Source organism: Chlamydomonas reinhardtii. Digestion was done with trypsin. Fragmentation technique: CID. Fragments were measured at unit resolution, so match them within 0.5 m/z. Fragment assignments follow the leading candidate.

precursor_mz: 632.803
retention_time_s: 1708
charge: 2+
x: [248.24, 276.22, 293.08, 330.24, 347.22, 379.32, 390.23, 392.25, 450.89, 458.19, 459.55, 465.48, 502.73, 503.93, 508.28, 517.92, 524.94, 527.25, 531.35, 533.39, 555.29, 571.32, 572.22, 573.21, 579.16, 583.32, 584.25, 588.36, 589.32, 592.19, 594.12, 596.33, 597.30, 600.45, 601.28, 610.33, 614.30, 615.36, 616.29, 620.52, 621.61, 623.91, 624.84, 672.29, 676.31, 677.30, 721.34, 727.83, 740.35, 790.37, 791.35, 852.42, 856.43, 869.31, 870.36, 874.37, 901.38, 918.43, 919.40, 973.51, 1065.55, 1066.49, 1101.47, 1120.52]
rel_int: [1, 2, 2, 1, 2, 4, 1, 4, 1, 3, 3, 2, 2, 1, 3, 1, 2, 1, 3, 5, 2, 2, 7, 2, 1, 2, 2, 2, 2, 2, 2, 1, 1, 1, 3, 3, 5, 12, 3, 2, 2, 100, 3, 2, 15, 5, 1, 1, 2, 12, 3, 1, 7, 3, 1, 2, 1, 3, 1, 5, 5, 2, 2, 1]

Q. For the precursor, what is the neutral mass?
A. The expression (m/z − 1.00728) × 2 evaluates to 1263.591 Da.

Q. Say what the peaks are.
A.
mz,ion
379.32,y3 +MTK
508.28,y4 +E
676.31,y6 +PA
790.37,y7 +N
918.43,y8 +Q
1065.55,y9 +F
533.39,y9^2+
458.19,b4-NH3
571.32,b5-H2O
572.22,b5-NH3
740.35,b7-NH3
869.31,b8-NH3
1101.47,b10-NH3
623.91,parent-H2O^2+
573.21,b5-NH3 isotope
677.30,y6 isotope
791.35,y7 isotope
870.36,b8-NH3 isotope
919.40,y8 isotope
1066.49,y9 isotope

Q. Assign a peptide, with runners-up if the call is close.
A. QAFQNPAEMTK
Confidence: high, 99%

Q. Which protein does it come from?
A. ATP-dependent Clp protease proteolytic subunit (clpP, P42380), residues 181 to 191.